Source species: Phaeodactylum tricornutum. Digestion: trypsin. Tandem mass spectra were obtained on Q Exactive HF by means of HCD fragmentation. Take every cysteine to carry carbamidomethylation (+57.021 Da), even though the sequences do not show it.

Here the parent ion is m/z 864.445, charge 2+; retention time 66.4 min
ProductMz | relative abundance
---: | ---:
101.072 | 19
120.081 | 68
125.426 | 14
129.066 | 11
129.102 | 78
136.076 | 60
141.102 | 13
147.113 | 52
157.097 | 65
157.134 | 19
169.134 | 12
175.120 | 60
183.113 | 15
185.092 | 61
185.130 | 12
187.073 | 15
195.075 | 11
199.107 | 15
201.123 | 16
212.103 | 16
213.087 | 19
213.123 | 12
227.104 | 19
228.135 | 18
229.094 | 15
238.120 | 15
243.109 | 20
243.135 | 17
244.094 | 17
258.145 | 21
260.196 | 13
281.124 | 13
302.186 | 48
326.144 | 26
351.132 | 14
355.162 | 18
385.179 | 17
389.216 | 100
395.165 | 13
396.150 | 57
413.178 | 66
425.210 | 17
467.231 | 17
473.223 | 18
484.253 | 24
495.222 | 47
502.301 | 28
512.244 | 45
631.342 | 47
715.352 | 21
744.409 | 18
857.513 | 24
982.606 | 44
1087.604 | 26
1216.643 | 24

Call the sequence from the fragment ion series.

Precursor neutral mass is 1726.875 Da (m/z 864.445, charge state 2+).

The y series goes from the C-terminus, and its starting value is water plus a proton (19.018):
y1 147.113: +128.095 = K
y3 389.216: +242.103 = a gap (could be N + Q, in either order)
y4 502.301: +113.085 = L/I
y5 631.342: +129.041 = E
y7 857.513: +226.171 = possibly L/I + L/I
y9 1087.604: +230.091 = a gap (could be E + T, or M + V, in either order)
y10 1216.643: +129.039 = E
Taking the last y ion from MH+ leaves 511.24 = residues left unassigned

The b series goes from the N-terminus, and its starting value is a proton (1.007):
b2 185.092: +184.085 = a gap (could be P + S, in either order)
b4 413.178: +228.086 = a gap (could be M + P, or N + N, in either order)
b5 512.244: +99.066 = V

The steps fix <184.085><228.086>VE<230.091><226.171>EL<242.103>K, where a mass stands for residues that they leave open. Mass does not tell L from I, so L stands for either.

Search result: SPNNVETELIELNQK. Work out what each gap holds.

184.085: SP, 184.085 by calculation
228.086: NN, 228.086 by calculation
230.091: TE, 230.090 by calculation
226.171: LI, 226.168 by calculation
242.103: NQ, 242.102 by calculation
Peptide mass: 1726.874 Da (calculated).

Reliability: high
Ions assigned: y1 at 147.11, y3 at 389.22, y4 at 502.30, y5 at 631.34, y7 at 857.51, y9 at 1087.60, y10 at 1216.64, b2 at 185.09, b4 at 413.18, b5 at 512.24, y1-H2O at 129.10, y2-NH3 at 258.15, b3-H2O at 281.12, b4-H2O at 395.17, b4-NH3 at 396.15, b5-NH3 at 495.22, a2 at 157.10, a5 at 484.25, int(PN) at 212.10, int(LN) at 228.14, int(NN) at 229.09, int(NQ) at 243.11, int(EL) at 243.14, int(PNN) at 326.14, int(ETEL) at 473.22, imm. Q at 101.07